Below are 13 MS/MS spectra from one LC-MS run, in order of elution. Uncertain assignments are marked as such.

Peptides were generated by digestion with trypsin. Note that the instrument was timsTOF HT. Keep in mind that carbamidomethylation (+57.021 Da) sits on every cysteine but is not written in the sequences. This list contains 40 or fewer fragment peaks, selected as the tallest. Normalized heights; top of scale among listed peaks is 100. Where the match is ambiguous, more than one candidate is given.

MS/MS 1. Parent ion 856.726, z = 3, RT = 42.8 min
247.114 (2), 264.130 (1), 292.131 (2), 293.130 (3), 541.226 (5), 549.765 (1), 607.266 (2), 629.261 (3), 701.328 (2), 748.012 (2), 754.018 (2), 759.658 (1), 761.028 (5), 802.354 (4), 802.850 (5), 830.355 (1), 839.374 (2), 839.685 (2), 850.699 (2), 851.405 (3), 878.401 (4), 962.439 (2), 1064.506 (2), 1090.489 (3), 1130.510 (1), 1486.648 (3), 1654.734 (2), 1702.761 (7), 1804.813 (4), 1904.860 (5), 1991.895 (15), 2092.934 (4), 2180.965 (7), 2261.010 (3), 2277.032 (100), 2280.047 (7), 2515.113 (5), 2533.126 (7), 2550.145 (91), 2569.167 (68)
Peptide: QYPSTSTTVEGHTDS[Dehydrated]VGTDAYNQK
Match confidence: very low, 10%
Runners-up: QYPSTSTTVEGHTDSVGT[Dehydrated]DAYNQK [very low, 10%]; QYPSTSTTVEGHTDSVGTD[Dehydrated]AYNQK [very low, 5%]; QYPSTSTTVEGHT[Dehydrated]DSVGTDAYNQK [very low, 5%]
The doubt is over which residue is modified.
Explained peaks, taking the likeliest candidate: 264.130 -> a2, 292.131 -> b2, 802.354 -> y15^2+, 802.850 -> y15^2+ isotope, 839.374 -> y7, 878.401 -> y8-18, 1064.506 -> y10, 1090.489 -> b21^2+, 1130.510 -> y22-17^2+, 1486.648 -> b14-18, 1654.734 -> b16-18, 1702.761 -> y16, 1904.860 -> y18, 1991.895 -> y19, 2092.934 -> y20, 2277.032 -> y22

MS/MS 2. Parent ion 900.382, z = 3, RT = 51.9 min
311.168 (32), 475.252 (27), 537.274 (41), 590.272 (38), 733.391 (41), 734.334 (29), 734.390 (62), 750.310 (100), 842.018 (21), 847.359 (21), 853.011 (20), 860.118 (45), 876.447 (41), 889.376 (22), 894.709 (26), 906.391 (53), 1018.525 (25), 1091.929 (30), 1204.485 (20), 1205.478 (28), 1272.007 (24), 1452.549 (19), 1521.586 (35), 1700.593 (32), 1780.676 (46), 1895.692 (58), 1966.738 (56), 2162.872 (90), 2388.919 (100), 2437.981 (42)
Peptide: AAPAPEPVADVCS[Dehydrated]DSDNDGVCDNVDK
Match confidence: low, 45%
Runners-up: AAPAPEPVADVCSDSD[Dehydrated]NDGVCDNVDK [very low, 10%]; AAPAPEPVADVCSDSDND[Dehydrated]GVCDNVDK [very low, 10%]; AAPAPEPVADVCSD[Dehydrated]SDNDGVCDNVDK [very low, 10%]
The doubt is over which residue is modified.
Explained peaks, taking the likeliest candidate: 311.168 -> b4, 475.252 -> y4, 537.274 -> b6, 590.272 -> y5, 733.391 -> b8, 750.310 -> y6, 889.376 -> y8-17, 894.709 -> precursor-17^3+, 906.391 -> y8, 1018.525 -> b11, 1452.549 -> y13, 1521.586 -> y14, 1780.676 -> y16, 1895.692 -> y17, 1966.738 -> y18, 2162.872 -> y20, 2388.919 -> y22, 2437.981 -> b24

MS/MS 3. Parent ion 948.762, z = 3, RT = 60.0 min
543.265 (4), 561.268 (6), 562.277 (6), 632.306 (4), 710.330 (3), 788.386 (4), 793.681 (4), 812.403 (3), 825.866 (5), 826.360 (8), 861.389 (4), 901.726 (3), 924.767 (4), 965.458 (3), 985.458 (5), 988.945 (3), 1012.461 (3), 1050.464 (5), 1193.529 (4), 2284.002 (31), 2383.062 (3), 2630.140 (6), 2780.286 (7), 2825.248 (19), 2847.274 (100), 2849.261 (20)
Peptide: AAAM[Oxidation]TVANETFAPEGGDM[Oxidation]DIRPYDGGR
Match confidence: very low, 35%
Runners-up: none
Explained peaks: 543.265 -> b6-18, 561.268 -> b6, 632.306 -> b7, 825.866 -> y15^2+, 861.389 -> y16^2+, 985.458 -> y18^2+, 2284.002 -> y21, 2383.062 -> y22

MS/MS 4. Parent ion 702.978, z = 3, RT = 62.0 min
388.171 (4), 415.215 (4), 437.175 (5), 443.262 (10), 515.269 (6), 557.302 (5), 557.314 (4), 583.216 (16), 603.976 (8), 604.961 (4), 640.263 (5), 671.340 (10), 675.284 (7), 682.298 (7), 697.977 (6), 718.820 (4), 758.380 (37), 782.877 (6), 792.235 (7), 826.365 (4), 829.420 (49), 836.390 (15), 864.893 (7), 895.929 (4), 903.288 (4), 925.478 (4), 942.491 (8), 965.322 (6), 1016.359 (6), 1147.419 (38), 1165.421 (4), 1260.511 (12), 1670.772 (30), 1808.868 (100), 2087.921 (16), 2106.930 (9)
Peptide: DGYTPDYEISLASNNPQAK, carrying an aluminium ion in place of three protons (+23.958 Da) at an undetermined site
Match confidence: fairly high, 90%
Runners-up: none
Explained peaks: 415.215 -> y8^2+, 437.175 -> b4, 443.262 -> y4, 515.269 -> y10^2+, 557.302 -> y5, 671.340 -> y6, 758.380 -> y7, 829.420 -> y8, 925.478 -> y9-17, 942.491 -> y9, 965.322 -> b8, 1147.419 -> b10-18, 1165.421 -> b10, 1260.511 -> b11-18, 1670.772 -> y15, 2106.930 -> precursor

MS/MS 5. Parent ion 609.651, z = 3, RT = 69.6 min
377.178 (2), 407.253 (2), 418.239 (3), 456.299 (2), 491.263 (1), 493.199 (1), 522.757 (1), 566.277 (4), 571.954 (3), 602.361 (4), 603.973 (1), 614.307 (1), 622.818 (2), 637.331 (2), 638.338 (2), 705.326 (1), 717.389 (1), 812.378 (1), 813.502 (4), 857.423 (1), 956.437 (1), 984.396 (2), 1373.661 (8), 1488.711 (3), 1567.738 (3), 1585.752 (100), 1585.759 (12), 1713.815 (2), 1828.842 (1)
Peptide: LKPDEISAYADALGVSR with a sodium ion in place of a proton (+21.982 Da) (unlocalised)
Match confidence: fairly high, 90%
Runners-up: none
Explained peaks: 418.239 -> y4, 522.757 -> y10^2+, 566.277 -> y11^2+, 571.954 -> y16^3+, 602.361 -> y6, 603.973 -> precursor-17^3+, 614.307 -> y12-17^2+, 622.818 -> y12^2+, 857.423 -> y16^2+, 956.437 -> y9-17, 1373.661 -> y13, 1488.711 -> y14, 1567.738 -> y15-18, 1585.752 -> y15, 1713.815 -> y16

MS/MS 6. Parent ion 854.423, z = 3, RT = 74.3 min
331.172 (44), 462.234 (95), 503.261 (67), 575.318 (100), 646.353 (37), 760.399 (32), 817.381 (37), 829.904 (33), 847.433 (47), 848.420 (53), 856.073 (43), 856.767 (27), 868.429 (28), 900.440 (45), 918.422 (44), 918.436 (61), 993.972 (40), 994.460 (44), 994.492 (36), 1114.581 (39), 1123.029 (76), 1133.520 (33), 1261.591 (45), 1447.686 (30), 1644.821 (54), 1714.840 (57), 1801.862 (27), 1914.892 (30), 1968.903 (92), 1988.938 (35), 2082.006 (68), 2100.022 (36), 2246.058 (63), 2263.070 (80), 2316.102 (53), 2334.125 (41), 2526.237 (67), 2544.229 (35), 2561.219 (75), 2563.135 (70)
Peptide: NLAYIANSGPLWQNTTADQP[Oxidation]GWK
Match confidence: low, 55%
Runners-up: NLAYIANSGPLWQNTTADQPGW[Oxidation]K [very low, 20%]
The doubt is over which residue is modified.
Explained peaks, taking the likeliest candidate: 462.234 -> b4, 503.261 -> y4, 575.318 -> b5, 646.353 -> b6, 760.399 -> b7, 817.381 -> y7, 847.433 -> b8, 848.420 -> precursor-18^3+, 918.436 -> y8, 993.972 -> y18^2+, 1114.581 -> b11, 1123.029 -> y20-18^2+, 1133.520 -> y10, 1261.591 -> y11, 1447.686 -> y12, 1714.840 -> y15, 1801.862 -> y16, 1968.903 -> y18-18, 2082.006 -> y19-18, 2100.022 -> y19, 2246.058 -> y20-17, 2263.070 -> y20, 2316.102 -> y21-18, 2334.125 -> y21

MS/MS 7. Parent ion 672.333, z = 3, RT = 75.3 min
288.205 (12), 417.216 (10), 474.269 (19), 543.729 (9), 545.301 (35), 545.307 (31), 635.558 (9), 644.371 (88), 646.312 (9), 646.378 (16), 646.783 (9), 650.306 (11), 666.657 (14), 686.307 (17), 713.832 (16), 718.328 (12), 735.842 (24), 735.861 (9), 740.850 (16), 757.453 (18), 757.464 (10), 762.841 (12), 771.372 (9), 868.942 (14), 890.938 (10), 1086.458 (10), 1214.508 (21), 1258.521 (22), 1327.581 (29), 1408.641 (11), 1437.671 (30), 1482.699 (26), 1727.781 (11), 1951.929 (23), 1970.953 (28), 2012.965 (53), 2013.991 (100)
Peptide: SFSIVDQNTNQLVAADLR and an aluminium ion in place of three protons (+23.958 Da), position not fixed by the fragments
Match confidence: low, 40%
Runners-up: none
Explained peaks: 288.205 -> y2, 417.216 -> b4-18, 474.269 -> y4, 545.301 -> y5, 644.371 -> y6, 666.657 -> precursor-17^3+, 757.453 -> y7, 890.938 -> y16^2+, 1258.521 -> b11, 1727.781 -> b16

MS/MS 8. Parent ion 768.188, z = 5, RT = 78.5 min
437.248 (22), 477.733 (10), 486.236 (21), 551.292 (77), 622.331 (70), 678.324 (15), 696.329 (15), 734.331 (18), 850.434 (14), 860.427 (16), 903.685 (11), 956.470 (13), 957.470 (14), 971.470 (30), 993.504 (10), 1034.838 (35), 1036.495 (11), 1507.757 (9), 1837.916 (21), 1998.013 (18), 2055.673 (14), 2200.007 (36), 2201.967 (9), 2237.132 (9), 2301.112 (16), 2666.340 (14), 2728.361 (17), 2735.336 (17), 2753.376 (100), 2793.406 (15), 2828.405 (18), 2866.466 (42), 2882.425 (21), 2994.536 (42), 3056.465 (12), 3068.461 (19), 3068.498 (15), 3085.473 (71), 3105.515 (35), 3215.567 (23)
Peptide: QHVETTFQISSLHW[Oxidation]QNPEITHVVTASDIANYVR
Match confidence: very low, 15%
Runners-up: QHVETTFQISSLHWQNPEITH[Oxidation]VVTASDIANYVR [very low, 10%]; QHVETTFQISSLH[Oxidation]WQNPEITHVVTASDIANYVR [very low, 10%]
The doubt is over which residue is modified.
Explained peaks, taking the likeliest candidate: 437.248 -> y3, 486.236 -> b8^2+, 551.292 -> y4, 622.331 -> y5, 678.324 -> b6-18, 696.329 -> b6, 850.434 -> y7, 860.427 -> y22^3+, 971.470 -> b8, 1034.838 -> b27^3+, 2666.340 -> y23, 2728.361 -> b23, 2735.336 -> y24-18, 2753.376 -> y24, 2866.466 -> y25, 2882.425 -> b25-18, 2994.536 -> y26, 3085.473 -> b27-17, 3215.567 -> b28

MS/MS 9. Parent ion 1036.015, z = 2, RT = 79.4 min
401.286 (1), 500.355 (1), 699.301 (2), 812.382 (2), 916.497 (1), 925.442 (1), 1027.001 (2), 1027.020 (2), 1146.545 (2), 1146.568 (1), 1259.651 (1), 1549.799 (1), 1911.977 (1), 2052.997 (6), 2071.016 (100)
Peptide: TGTN[Ammonia-loss]NDILLDDNGNMVILR
Match confidence: very low, 20%
Runners-up: TGTNN[Ammonia-loss]DILLDDNGNMVILR [very low, 20%]
The doubt is over which residue is modified.
Explained peaks, taking the likeliest candidate: 401.286 -> y3, 500.355 -> y4, 699.301 -> b7, 812.382 -> b8, 916.497 -> y8, 1027.001 -> precursor-18^2+, 1146.568 -> y10, 1259.651 -> y11, 2071.016 -> precursor

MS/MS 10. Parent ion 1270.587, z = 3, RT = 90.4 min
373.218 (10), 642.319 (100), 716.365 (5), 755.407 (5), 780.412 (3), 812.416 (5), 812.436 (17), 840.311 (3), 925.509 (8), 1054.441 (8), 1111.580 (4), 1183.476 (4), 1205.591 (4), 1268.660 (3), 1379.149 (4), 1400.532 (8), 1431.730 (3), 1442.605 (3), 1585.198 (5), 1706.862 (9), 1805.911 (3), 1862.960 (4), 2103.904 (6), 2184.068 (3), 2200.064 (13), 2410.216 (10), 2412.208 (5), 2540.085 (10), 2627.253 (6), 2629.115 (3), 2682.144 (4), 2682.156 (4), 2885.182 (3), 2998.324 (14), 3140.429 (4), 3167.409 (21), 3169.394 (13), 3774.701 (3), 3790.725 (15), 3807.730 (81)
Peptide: IDEN[Deamidated]GYM[Oxidation]TIEGCPISSYGVFQYSAGQLGLPGDPTR
Match confidence: medium, 80%
Runners-up: none
Explained peaks: 373.218 -> y3, 642.319 -> y6, 716.365 -> y14^2+, 755.407 -> y7, 812.416 -> y8, 840.311 -> b7, 925.509 -> y9, 1054.441 -> b9, 1183.476 -> b10, 1205.591 -> y23^2+, 1268.660 -> y13, 1400.532 -> b12, 1431.730 -> y14, 1706.862 -> y16, 1805.911 -> y17, 1862.960 -> y18, 2103.904 -> b19, 2200.064 -> y21, 2410.216 -> y23, 2627.253 -> y25, 2629.115 -> b23, 2682.144 -> b24-18, 2885.182 -> b26, 2998.324 -> b27

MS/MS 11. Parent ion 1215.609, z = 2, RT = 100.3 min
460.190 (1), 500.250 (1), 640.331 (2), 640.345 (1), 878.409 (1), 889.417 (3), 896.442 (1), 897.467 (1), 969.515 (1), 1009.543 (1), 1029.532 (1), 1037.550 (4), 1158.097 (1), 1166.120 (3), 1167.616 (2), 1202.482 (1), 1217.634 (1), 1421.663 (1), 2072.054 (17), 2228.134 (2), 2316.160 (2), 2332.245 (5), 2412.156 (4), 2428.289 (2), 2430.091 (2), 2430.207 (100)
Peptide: N[Deamidated]SGVPALGQALGFNTIGEDLNWR
Match confidence: fairly high, 85%
Runners-up: none
Modified residues: deamidation on N1 | Chemical formula: C107H164N30O35 | Theoretical neutral mass: 2429.1975 Da | Explained intensity: 79%
Explained peaks: 640.331 -> b7, 889.417 -> y7, 896.442 -> b10, 1009.543 -> b11, 1158.097 -> y22^2+, 1421.663 -> y12, 2072.054 -> y19, 2228.134 -> y21, 2430.207 -> precursor

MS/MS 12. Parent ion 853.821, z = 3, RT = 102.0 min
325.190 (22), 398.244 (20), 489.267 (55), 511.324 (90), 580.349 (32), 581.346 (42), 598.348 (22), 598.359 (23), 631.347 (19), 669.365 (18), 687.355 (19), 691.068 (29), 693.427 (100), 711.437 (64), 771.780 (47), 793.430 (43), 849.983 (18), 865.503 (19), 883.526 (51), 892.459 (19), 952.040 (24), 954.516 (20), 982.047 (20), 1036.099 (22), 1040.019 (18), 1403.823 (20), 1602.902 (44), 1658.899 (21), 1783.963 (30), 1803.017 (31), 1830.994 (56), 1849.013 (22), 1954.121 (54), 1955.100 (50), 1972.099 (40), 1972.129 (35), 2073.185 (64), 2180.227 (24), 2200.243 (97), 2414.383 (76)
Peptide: IVNAISLPAQSAGNLVAGVT[Dehydrated]IVQLTQ
Match confidence: very low, 30%
Runners-up: none
Explained peaks: 398.244 -> b4, 489.267 -> y4, 511.324 -> b5, 580.349 -> b6-18, 598.359 -> b6, 693.427 -> b7-18, 711.437 -> b7, 865.503 -> y8-18, 883.526 -> y8, 1602.902 -> b17-17, 1658.899 -> b18-18, 1830.994 -> y19-18, 1849.013 -> y19, 1954.121 -> b21-18, 1955.100 -> b21-17, 1972.129 -> b21

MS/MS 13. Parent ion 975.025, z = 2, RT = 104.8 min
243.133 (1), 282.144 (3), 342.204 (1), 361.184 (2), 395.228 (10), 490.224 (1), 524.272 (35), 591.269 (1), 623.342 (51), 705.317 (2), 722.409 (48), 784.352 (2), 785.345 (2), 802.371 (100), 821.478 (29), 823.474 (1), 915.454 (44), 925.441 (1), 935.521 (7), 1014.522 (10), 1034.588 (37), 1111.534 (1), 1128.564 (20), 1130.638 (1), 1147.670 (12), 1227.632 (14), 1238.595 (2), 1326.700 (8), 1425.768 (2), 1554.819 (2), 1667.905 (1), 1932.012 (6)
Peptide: AN[Ammonia-loss]ILEVVVNVIPNTEGER
Match confidence: medium, 70%
Runners-up: none
Explained peaks: 243.133 -> int(LE), 282.144 -> b3, 342.204 -> int(LEV), 361.184 -> y3, 395.228 -> b4, 490.224 -> y4, 524.272 -> b5, 591.269 -> y5, 623.342 -> b6, 705.317 -> y6, 722.409 -> b7, 784.352 -> y7-18, 785.345 -> y7-17, 802.371 -> y7, 821.478 -> b8, 915.454 -> y8, 935.521 -> b9, 1014.522 -> y9, 1034.588 -> b10, 1111.534 -> y10-17, 1128.564 -> y10, 1130.638 -> b11-17, 1147.670 -> b11, 1227.632 -> y11, 1326.700 -> y12, 1425.768 -> y13, 1554.819 -> y14, 1667.905 -> y15